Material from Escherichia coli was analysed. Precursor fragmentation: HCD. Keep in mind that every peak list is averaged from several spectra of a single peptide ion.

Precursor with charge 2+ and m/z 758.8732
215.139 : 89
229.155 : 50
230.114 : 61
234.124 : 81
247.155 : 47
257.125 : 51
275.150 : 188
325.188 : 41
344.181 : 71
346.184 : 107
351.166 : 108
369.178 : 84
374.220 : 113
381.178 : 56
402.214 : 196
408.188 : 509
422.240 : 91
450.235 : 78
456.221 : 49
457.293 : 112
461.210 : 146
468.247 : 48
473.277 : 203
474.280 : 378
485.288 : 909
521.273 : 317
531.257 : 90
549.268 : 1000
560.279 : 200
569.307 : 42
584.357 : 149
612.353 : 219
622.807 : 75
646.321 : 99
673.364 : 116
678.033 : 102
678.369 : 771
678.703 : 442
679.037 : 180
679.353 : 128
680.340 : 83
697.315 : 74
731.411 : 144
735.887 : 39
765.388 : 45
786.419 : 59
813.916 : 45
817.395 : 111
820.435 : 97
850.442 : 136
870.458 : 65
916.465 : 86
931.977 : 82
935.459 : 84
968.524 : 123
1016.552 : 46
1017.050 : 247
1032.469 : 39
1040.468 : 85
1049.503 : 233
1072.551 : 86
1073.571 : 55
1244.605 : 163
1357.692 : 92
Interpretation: E[Glu->pyro-Glu]LGSVNDFIVDGNR [99%]
Modifications: cyclisation to pyroglutamate on E1 | Calculated monoisotopic mass: 1515.7318 Da | Bond coverage: 8 of 13 | Source protein: Outer membrane protein assembly factor BamB (bamB, P77774) | Location: 282-295 | Stretches of unproven order: E1-S4, G12-R14
Peak labels:
  346.18 y3
  351.17 b4-18
  369.18 b4
  450.24 b5-18
  461.21 y4
  468.25 b5
  560.28 y5
  673.36 y6
  697.32 b7
  820.44 y7
  935.46 y8
  1032.47 y9-17
  1049.50 y9